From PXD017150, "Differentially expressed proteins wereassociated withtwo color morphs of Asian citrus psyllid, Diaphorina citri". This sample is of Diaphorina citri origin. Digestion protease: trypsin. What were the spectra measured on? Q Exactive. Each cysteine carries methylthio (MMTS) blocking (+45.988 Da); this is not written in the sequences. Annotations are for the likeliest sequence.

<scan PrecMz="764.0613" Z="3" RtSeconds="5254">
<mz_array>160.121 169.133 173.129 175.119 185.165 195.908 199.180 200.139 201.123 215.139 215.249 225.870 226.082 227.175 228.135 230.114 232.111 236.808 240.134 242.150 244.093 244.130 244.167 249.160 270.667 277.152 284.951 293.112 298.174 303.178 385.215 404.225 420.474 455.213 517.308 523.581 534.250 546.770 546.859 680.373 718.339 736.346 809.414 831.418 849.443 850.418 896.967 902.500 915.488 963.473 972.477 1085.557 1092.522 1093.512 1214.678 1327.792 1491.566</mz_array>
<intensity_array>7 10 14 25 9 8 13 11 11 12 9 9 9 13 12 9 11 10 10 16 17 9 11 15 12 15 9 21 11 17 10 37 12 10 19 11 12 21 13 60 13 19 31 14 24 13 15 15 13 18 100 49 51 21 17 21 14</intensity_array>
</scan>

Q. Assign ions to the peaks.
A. [(972.477, "y7"), (680.373, "y5"), (1092.522, "b10"), (1085.557, "y8"), (404.225, "y3"), (809.414, "y6"), (175.119, "y1"), (849.443, "b8"), (293.112, "int(YE)"), (736.346, "b7"), (517.308, "y4"), (963.473, "b9"), (303.178, "y2"), (244.093, "int(NE)"), (249.160, "int(IY-CO)"), (277.152, "int(IY)"), (831.418, "b8-H2O"), (227.175, "int(II)"), (718.339, "b7-H2O"), (199.180, "int(II-CO)"), (228.135, "int(IN)"), (215.139, "int(TI)"), (298.174, "b3"), (200.139, "int(IN-CO)"), (226.082, "int(NE-H2O)"), (230.114, "int(TQ)")]

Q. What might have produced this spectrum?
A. TPVSSYTINEIIYEYLTQR
P(correct): 0.99
Other contenders: none found